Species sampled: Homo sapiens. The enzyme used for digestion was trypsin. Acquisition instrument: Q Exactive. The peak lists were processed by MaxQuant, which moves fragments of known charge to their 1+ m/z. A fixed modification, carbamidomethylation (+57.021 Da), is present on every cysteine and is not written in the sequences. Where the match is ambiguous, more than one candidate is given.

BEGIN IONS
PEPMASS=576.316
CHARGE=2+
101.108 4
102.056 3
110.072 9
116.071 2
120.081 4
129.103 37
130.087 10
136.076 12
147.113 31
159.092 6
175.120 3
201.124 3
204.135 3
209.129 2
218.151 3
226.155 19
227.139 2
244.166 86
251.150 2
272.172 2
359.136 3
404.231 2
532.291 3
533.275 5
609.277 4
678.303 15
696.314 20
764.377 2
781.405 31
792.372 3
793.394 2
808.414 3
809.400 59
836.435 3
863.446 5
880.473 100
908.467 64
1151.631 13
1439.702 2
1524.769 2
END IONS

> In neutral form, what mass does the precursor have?
1150.617 Da, obtained as 2 × (m/z − 1.00728).

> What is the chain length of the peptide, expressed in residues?
10 residues.

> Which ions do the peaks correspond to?
101.108,Imm-K
129.103,y1-H2O
130.087,y1-NH3
136.076,Imm-Y
147.113,y1
201.124,internal SL
226.155,y2-H2O
227.139,y2-NH3
244.166,y2
404.231,y7++
609.277,b5
678.303,b6-H2O
696.314,b6
781.405,a7
792.372,b7-NH3
809.400,b7
880.473,a8
908.467,b8
1151.631,precursor

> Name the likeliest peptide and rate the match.
RMGTYSLVPK [99%]